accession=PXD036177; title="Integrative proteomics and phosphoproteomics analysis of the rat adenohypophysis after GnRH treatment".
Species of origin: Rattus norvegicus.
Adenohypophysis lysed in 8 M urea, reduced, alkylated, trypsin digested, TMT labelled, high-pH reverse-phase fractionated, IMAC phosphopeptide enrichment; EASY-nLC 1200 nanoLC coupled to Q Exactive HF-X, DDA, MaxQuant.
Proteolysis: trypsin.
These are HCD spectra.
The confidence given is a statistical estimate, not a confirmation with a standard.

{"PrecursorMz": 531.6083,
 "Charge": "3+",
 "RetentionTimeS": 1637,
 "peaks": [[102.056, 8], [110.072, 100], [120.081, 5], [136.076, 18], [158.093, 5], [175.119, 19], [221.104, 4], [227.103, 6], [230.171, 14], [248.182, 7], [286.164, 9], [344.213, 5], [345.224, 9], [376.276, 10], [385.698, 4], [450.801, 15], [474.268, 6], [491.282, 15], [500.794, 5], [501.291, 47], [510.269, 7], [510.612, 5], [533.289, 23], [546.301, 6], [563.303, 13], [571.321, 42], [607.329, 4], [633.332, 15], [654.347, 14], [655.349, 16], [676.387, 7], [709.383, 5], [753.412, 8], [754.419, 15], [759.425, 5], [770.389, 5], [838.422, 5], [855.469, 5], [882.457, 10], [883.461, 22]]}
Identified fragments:
immonium H: 110.072
y1: 175.119
y6: 633.332
cleaved tag: 230.171
b3: 563.303
b4: 676.387
y5: 546.301
y7: 770.389
y1-NH3: 158.093
immonium F: 120.081
b5-CH4SO: 759.425
y7^2: 385.698
Match: (+229.16)-AFDLM(+15.99)HSGNSIR
Probability correct: 0.99
Lower-ranked matches: none
Molecular formula: C65[13C]4H110N19[15N]O21S; Mass error: +3.2 ppm; Backbone bonds with an ion: 6 of 11; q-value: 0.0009; Organism: Rattus norvegicus; Neutral mass: 1591.803 Da; Residues whose order the peaks leave open: A1-D3, G8-I11
Likely co-fragmented peptide: (+229.16)-NFYVEHPEVAR (3+), giving y3 345.224, y4 474.268, b2 491.282, y5 571.321, b3 654.347, b4 753.412, b5 882.457